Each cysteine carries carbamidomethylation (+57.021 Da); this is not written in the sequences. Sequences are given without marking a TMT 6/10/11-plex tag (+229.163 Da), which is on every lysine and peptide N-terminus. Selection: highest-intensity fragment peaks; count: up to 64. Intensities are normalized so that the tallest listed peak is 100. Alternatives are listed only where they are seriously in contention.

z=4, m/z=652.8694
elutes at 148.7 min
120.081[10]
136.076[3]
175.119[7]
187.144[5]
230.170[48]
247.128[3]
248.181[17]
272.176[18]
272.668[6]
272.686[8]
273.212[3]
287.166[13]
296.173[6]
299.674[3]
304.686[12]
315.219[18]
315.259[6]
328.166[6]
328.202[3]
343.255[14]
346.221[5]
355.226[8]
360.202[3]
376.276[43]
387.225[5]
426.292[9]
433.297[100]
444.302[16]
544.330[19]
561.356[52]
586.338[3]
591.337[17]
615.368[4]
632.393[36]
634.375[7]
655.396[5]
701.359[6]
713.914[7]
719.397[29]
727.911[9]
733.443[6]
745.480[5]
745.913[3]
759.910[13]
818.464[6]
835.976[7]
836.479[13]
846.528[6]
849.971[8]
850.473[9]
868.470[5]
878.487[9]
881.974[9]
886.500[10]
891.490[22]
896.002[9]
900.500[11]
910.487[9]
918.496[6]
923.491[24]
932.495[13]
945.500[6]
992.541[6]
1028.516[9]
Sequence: LTM[Oxidation]QVSSLQREPFTIAQGK [high]
Chemical formula: C109[13C]8H196N28[15N]2O34S
Theoretical neutral mass: 2607.4460 Da
Precursor mass error: +1.0 ppm
Matched intensity: 62%
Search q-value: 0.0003
Organism: Homo sapiens
Precursor neutral mass: 2607.448 Da
Assignments: 376.276: y1; 433.297: y2; 561.356: y3; 632.393: y4; 745.480: y5; 846.528: y6; 896.002: y14(2+); 343.255: b1; 444.302: b2; 591.337: b3; 719.397: b4; 818.464: b5; 759.910: b11(2+); 881.974: b13(2+); 932.495: b14(2+); 544.330: y3-NH3; 272.668: y3-NH3(2+); 615.368: y4-NH3; 426.292: b2-H2O; 655.396: b4-CH4SO; 923.491: b14-H2O(2+); 315.259: a1; 387.225: int(VSSL); 120.081: imm F; 230.170: tag ion

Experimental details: Organism(s): Homo sapiens. The sample: material: lung tissue; clinical group: never-smoker lung adenocarcinoma without EGFR or ALK alteration; extract: tryptic peptides, high-pH reversed-phase fraction, global proteome; fraction: 14. The digest was prepared with trypsin. Acquisition details: instrument Q Exactive, fragmentation HCD.